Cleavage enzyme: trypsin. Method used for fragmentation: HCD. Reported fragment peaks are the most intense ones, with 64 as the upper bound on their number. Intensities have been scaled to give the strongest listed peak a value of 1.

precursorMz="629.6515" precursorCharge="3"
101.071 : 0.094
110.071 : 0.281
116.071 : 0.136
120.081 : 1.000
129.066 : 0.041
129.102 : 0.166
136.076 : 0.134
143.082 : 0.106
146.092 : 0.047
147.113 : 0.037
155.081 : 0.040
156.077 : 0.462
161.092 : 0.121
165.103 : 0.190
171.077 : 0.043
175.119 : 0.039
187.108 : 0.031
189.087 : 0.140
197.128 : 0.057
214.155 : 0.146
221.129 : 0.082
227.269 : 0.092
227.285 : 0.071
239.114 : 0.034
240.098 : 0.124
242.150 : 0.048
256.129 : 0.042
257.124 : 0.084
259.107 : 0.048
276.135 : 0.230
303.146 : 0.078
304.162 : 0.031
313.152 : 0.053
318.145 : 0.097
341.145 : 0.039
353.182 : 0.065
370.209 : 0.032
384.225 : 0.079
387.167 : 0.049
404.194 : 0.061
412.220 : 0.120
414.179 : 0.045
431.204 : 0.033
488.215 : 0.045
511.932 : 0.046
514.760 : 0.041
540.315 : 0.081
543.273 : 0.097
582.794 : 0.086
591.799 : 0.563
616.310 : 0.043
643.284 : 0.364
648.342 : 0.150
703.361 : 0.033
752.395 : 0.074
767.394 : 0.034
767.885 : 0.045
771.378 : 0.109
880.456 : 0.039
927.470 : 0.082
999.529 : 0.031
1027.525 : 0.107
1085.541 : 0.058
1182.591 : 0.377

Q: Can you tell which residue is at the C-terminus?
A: Histidine, i.e. H.

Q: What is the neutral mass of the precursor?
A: That works out to 1885.933 Da: (m/z − 1.00728) × 3.

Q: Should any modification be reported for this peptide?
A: Negative.

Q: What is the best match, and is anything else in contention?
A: STFQQLPGTGVKPDQFH 0.99

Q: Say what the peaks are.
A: y1 = 156.077, y2 = 303.146, y3 = 431.204, y5 = 643.284, y6 = 771.378, y8 = 927.470, y9 2+ = 514.760, y10 = 1085.541, y10 2+ = 543.273, y11 = 1182.591, y11 2+ = 591.799, y12 2+ = 648.342, b2 = 189.087, y3-NH3 = 414.179, y11-H2O 2+ = 582.794, y13-H2O 2+ = 703.361, y14-H2O 2+ = 767.394, y14-NH3 2+ = 767.885, b2-H2O = 171.077, b3-H2O = 318.145, a2 = 161.092, PG internal = 155.081, QL-CO internal = 214.155, QL internal = 242.150, PGT internal = 256.129, QQ internal = 257.124, FQ internal = 276.135, PGTG internal = 313.152, PDQ internal = 341.145, QQL internal = 370.209, FQQ internal = 404.194, PGTGV internal = 412.220, PDQF internal = 488.215, PGTGVK internal = 540.315, Q immonium = 101.071, H immonium = 110.071, F immonium = 120.081

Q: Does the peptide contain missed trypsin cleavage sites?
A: Count: 0.

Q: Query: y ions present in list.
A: y1, y2, y3, y5, y6, y8, y9, y10, y11 and y12.